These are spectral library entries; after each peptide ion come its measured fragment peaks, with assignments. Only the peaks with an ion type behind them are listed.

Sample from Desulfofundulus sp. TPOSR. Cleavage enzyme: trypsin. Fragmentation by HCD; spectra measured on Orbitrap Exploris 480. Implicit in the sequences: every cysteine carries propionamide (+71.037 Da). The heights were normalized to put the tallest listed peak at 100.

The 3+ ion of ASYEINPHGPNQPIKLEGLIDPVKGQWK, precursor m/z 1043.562
129.103 20 y1-H2O
136.076 19 imm. Y
293.115 13 YE internal
304.131 15 b3-H2O
322.142 6 b3
333.194 12 y2
380.148 6 SYE internal
423.187 9 a4
451.184 48 b4
518.273 26 y4
536.275 9 a5
546.258 6 b5-H2O
564.269 18 b5
646.375 12 y5
654.806 7 b12 2+
661.294 6 b6-NH3
678.310 13 b6
696.388 6 PVKGQW internal
805.968 13 y14 2+
842.492 100 y7
880.466 15 b16 2+
880.967 19 b16 2+ M+1
911.041 13 y16 2+
912.424 16 b8
944.985 20 b17 2+
957.519 27 y8
969.445 11 b9
973.500 6 b18 2+
1030.047 8 b19 2+
1037.564 7 precursor-H2O 3+
1037.891 33 precursor-NH3 3+
1070.605 22 y9
1080.629 13 y19 2+
1086.588 9 b20 2+
1109.138 31 y20 2+
1144.100 29 b21 2+
1177.657 16 y21 2+
1180.549 6 b11
1183.684 8 y10
1217.680 9 y22-NH3 2+
1226.186 62 y22 2+
1240.712 29 y11
1274.697 7 y23-NH3 2+
1283.210 20 y23 2+
1308.603 26 b12
1339.751 8 y24 2+
1369.750 18 y12
1398.749 7 b26 2+
1482.849 14 y13
1518.737 15 b14
1610.921 12 y14
Posterior probability: 99%